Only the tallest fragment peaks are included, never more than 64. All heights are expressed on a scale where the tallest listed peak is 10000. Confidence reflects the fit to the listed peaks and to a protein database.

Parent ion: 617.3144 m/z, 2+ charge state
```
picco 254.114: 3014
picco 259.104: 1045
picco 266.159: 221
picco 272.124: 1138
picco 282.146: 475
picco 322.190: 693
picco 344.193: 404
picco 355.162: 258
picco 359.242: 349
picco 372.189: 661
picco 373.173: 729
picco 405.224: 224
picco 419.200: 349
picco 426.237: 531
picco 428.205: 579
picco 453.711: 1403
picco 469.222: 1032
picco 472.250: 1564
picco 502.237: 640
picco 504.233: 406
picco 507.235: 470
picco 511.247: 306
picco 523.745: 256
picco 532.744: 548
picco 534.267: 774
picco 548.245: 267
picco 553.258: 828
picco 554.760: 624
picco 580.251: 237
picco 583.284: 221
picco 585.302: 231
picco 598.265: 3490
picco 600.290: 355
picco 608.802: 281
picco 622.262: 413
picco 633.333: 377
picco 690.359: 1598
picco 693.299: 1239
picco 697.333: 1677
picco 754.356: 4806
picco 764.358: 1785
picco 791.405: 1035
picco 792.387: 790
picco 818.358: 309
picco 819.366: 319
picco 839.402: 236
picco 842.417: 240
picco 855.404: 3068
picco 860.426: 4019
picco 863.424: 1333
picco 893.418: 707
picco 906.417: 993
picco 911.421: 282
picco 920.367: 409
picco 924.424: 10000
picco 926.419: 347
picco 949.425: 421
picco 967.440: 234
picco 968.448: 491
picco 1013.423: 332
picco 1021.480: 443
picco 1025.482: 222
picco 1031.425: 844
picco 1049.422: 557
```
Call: LVQTVADATC(+57.02)R (90%)
PTMs: carbamidomethylation on C10
Formula: C50H88N16O18S
Monoisotopic mass: 1232.6183 Da
Backbone bonds with an ion: 5 of 10
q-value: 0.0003
Peak identities: 502.237 is y9-H2O^2, 507.235 is y4, 511.247 is y9^2, 608.802 is prec-NH3^2, 622.262 is y5, 693.299 is y6, 893.418 is y8, 1021.480 is y9
Likely co-fragmented peptide: SGNLVYEPNNK (2+, m/z 617.81): 259.104 is b3, 372.189 is b4, 472.250 is y4, 764.358 is y6, 863.424 is y7

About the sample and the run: The material is from Myxococcus xanthus. Sample conditions: material: cells; treatment: biotin 100 µM and cephalexin 35 µg/ml; time: 4 h; medium: 1% CTT liquid medium; extract: streptavidin enrichment of biotinylated proteins, on-bead tryptic digest. enzyme=trypsin. Acquisition details: instrument Orbitrap Exploris 480, fragmentation HCD.